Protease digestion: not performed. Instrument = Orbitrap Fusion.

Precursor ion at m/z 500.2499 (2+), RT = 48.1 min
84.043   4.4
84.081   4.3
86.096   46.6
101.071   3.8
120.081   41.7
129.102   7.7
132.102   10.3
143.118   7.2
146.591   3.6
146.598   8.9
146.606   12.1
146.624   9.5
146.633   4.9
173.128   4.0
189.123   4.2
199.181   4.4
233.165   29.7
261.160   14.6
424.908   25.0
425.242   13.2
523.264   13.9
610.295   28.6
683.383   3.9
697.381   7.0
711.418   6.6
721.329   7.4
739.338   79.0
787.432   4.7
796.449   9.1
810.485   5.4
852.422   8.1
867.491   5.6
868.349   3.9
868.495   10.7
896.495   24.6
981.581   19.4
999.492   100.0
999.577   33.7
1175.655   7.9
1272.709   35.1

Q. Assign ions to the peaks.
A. y5 at 523.264, y6 at 610.295, y7 at 739.338, y8 at 852.422, b2 at 261.160, y7-H2O at 721.329, a2 at 233.165, precursor at 999.492, immonium E-H2O at 84.043, immonium L/I at 86.096, immonium F at 120.081

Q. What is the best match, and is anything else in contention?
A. FLESGGFRS - 0.90; else FIESGQYR - 0.05
The fragments do not clearly separate these candidates.

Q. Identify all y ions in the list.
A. y5, y6, y7 and y8.

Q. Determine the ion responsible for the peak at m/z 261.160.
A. m/z 261.160 corresponds to b2, i.e. the first 2 residues (FL), charge 1+.